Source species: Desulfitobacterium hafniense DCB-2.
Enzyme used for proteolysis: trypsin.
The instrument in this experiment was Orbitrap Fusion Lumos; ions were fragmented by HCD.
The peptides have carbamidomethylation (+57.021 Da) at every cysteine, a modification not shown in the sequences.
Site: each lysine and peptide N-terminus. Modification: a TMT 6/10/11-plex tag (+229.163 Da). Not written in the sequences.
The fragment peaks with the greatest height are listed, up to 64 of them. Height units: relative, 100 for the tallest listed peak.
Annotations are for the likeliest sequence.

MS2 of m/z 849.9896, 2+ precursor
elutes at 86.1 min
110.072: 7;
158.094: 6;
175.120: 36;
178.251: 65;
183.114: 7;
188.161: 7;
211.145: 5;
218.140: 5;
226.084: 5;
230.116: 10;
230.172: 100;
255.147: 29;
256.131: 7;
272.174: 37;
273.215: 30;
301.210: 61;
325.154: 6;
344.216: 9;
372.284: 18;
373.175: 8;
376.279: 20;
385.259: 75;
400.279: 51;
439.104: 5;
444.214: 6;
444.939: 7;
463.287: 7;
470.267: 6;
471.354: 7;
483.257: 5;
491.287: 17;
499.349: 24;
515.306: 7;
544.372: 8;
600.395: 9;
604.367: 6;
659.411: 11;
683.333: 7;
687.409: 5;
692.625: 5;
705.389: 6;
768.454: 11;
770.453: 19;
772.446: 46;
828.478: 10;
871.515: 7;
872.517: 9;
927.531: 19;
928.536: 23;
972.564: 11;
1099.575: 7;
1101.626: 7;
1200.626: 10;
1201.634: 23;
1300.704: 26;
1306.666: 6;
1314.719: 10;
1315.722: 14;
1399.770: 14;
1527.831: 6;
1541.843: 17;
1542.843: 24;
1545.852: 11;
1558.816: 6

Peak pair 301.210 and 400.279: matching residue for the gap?
The distance between the peaks is 99.069, which fits the residue mass of valine (V), 99.068.

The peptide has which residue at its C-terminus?
R, that is, arginine.

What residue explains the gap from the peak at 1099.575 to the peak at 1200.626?
That is a gap of 101.051, so it matches threonine (T) (residue mass 101.048).

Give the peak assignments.
mz,ion
175.12,y1 +R
272.17,y2 +P
385.26,y3 +L
927.53,y8
1099.58,y10 +GD
1200.63,y11 +T
301.21,b1 +A
400.28,b2 +V
499.35,b3 +V
600.40,b4 +T
772.45,b6 +GD
871.52,b7 +V
972.56,b8 +T
1314.72,b11 +QVD
158.09,y1-NH3
255.15,y2-NH3
483.26,y4-NH3
273.22,a1
372.28,a2
471.35,a3
211.15,int LP
230.12,int TQ
373.18,int VTGD
444.21,int DVTQ
230.17,whole tag
1315.72,b11 isotope

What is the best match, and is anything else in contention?
AVVTGDVTQVDLPR
Certainty: near certain

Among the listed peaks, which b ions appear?
b1, b2, b3, b4, b6, b7, b8 and b11.

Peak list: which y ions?
y1, y2, y3, y8, y10 and y11.